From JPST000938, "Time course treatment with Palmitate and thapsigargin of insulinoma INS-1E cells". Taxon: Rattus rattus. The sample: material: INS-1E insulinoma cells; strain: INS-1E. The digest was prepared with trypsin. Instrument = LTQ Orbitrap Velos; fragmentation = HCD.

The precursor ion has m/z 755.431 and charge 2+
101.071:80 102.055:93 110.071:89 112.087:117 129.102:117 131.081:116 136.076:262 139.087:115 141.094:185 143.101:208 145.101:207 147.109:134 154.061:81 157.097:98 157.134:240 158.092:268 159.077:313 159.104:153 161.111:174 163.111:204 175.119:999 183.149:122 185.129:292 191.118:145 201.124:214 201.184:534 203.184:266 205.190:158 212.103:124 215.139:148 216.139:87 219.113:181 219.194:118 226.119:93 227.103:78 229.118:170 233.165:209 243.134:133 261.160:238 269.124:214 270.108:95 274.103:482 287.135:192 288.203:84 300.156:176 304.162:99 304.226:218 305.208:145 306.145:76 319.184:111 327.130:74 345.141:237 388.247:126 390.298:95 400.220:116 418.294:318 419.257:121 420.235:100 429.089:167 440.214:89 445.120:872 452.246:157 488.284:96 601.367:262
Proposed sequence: (itraq8)-LFASADIALER
Estimated probability: 0.99
Modified residues: an iTRAQ 8-plex tag on the N-terminus
Theoretical neutral mass: 1508.8505 Da
Cleavages seen: 5 of 10
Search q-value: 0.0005
Neutral mass: 1508.847 Da
Explained peaks: 102.055 imm E; 112.087 imm R-NH3; 158.092 y1-NH3; 175.119 y1; 287.135 y2-NH3; 304.162 y2; 305.208 whole tag; 390.298 a1; 400.220 y3-NH3; 418.294 b1; 488.284 y4; 601.367 y5